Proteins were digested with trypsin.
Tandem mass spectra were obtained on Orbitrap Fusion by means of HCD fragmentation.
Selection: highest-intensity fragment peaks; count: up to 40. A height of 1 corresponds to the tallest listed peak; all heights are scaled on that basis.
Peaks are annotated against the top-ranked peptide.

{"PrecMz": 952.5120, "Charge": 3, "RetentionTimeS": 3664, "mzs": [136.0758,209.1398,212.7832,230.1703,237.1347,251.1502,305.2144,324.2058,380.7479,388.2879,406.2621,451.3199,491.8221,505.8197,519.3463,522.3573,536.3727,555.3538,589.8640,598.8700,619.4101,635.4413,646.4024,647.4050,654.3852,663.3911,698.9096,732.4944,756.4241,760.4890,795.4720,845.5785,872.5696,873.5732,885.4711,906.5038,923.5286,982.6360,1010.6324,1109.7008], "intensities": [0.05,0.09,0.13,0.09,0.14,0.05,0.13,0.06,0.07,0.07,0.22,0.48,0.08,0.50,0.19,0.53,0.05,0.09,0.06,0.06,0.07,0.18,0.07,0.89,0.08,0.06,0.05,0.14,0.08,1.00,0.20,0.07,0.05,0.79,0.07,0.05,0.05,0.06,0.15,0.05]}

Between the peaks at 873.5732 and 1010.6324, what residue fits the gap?
The peaks are 137.0592 apart, matching histidine (H) with residue mass 137.0589.

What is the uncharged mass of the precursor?
2854.514 Da, calculated as (m/z − 1.00728) × 3.

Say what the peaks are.
Imm-Y (136.0758); internal-HV-CO (209.1398); internal-HV (237.1347); internal-IH (251.1502); whole tag (305.2144); b1 (406.2621); y1 (451.3199); b6++ (505.8197); b2 (519.3463); y2 (522.3573); b7++ (555.3538); b8-H2O++ (589.8640); b8++ (598.8700); a3 (619.4101); y3 (635.4413); b3 (647.4050); b9-H2O++ (654.3852); b9++ (663.3911); b10++ (698.9096); a4 (732.4944); b11++ (756.4241); b4 (760.4890); y4 (795.4720); a5 (845.5785); b5 (873.5732); b14++ (885.4711); y5-NH3 (906.5038); y5 (923.5286); a6 (982.6360); b6 (1010.6324); b7 (1109.7008)

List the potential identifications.
- (+304.21)-TLQIIHVSEADSGNYQC(+57.02)IAK(+304.21) - 99%

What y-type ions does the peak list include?
y1, y2, y3, y4 and y5.

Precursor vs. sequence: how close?
Referenced to the computed m/z of 952.5121, the error is -0.1 ppm.

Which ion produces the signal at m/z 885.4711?
Peak at m/z 885.4711, assigned b14++: the first 14 residues (TLQIIHVSEADSGN), charge 2+.